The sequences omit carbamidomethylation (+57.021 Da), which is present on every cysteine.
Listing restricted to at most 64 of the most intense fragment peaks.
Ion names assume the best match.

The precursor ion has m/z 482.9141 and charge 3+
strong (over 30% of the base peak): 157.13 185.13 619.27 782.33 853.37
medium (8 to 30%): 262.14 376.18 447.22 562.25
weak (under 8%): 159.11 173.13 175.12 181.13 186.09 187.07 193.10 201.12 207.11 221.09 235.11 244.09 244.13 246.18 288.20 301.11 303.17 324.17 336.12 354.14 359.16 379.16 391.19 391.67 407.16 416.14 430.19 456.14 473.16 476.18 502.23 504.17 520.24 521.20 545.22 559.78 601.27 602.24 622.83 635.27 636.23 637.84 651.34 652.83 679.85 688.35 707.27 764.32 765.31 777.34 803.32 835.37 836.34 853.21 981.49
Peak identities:
* 159.11 = y3++
* 246.18 = y2
* 559.78 = y9++
* 652.83 = y11++
* 688.35 = y12++
* 981.49 = y8
Proposed peptide: AASVHYEKDEAVK
Reliability: toss-up
Alternative assignments: -
Measured neutral mass: 1445.720 Da

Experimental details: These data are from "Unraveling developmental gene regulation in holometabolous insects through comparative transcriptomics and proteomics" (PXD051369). The sample was obtained from Bombyx mori. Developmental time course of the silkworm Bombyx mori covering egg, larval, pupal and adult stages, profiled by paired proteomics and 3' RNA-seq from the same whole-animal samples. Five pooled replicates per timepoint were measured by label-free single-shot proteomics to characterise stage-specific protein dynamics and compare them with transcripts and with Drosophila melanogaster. Protease: trypsin. These are HCD spectra acquired on Orbitrap Exploris 480.